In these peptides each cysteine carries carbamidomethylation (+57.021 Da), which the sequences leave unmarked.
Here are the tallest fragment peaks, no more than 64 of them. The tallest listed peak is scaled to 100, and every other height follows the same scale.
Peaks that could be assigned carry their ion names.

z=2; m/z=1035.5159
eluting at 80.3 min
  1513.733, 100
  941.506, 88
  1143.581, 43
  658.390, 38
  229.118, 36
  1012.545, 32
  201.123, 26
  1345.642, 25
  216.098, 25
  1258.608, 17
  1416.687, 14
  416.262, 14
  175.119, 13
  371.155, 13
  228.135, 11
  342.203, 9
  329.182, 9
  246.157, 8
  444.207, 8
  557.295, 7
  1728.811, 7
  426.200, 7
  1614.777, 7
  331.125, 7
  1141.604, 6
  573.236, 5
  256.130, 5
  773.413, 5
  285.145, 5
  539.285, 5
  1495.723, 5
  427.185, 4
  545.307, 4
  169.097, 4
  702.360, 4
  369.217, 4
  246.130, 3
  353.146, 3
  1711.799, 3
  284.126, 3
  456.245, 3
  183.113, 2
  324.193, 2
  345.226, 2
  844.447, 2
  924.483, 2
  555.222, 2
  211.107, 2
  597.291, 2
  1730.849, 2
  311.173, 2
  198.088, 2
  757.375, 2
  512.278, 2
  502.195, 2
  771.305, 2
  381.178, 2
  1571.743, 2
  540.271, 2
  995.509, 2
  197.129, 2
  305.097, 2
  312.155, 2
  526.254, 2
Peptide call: no peptide assigned
Precursor neutral mass: 2069.017 Da

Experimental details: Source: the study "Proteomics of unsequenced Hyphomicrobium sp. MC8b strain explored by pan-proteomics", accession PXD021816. The material is from Hyphomicrobium sp. MC8b. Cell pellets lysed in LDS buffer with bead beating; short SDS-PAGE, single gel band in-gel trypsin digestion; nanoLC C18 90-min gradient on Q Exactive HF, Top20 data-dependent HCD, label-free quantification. Recorded for this sample: strain: MC8b; material: cells; medium: mineral minimal medium; time: exponential phase; genome: PRJEB40967. The protease here was trypsin. Instrument = Q Exactive HF.